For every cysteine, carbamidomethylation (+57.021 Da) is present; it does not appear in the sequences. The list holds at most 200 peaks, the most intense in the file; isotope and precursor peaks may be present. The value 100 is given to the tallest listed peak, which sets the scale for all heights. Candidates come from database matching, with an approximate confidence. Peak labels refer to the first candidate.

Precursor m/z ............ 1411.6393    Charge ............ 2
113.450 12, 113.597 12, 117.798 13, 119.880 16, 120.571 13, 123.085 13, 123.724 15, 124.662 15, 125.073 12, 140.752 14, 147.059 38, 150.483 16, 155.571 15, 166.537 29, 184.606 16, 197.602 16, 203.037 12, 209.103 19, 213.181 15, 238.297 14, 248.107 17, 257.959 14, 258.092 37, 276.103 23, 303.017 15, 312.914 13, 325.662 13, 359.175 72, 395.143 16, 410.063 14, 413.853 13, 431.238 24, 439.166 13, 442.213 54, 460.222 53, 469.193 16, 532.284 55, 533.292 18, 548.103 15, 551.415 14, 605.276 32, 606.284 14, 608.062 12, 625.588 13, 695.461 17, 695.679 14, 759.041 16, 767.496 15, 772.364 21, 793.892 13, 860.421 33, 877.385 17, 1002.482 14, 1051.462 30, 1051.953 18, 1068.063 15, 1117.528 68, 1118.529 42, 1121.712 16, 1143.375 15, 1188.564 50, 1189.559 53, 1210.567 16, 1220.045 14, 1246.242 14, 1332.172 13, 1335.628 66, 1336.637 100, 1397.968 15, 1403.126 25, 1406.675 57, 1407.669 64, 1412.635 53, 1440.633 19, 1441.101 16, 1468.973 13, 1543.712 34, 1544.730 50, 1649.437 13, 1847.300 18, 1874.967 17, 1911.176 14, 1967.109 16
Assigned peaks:
m/z 431.238: y4
m/z 532.284: y5 +T
m/z 860.421: y8 +QAE
m/z 1117.528: y11 +GAE
m/z 1188.564: y12 +A
m/z 1335.628: y13 +F
m/z 1406.675: y14 +A
m/z 1543.712: y15 +H
m/z 772.364: y15²⁺
m/z 359.175: b3 +[Carbamyl]-AIM
m/z 460.222: b4 +T
m/z 442.213: b4-H2O
m/z 605.276: b5-H2O
m/z 1403.126: p-NH3²⁺
m/z 533.292: y5 13C
m/z 606.284: b5-H2O 13C
m/z 1118.529: y11 13C
m/z 1189.559: y12 13C
m/z 1336.637: y13 13C
m/z 1407.669: y14 13C
Top candidate: [Carbamyl]-AIMTYVSCFYHAFAGAEQAETAANR
Estimated confidence: strong
Also possible: none
Explained intensity: 46% | Residues the ladder does not order: A1-M3, Y5-Y10, G15-E17, Q18-E20, A22-R25

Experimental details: The sample was taken from Homo sapiens. Sample details: clinical group: histologically normal; time: adult; material: heart; extract: SDS-PAGE gel protein fractionation; method: gel fractionation, LTQ Orbitrap Velos; fraction: 05. Digestion of the proteins employed trypsin. Ion dissociation was performed by HCD.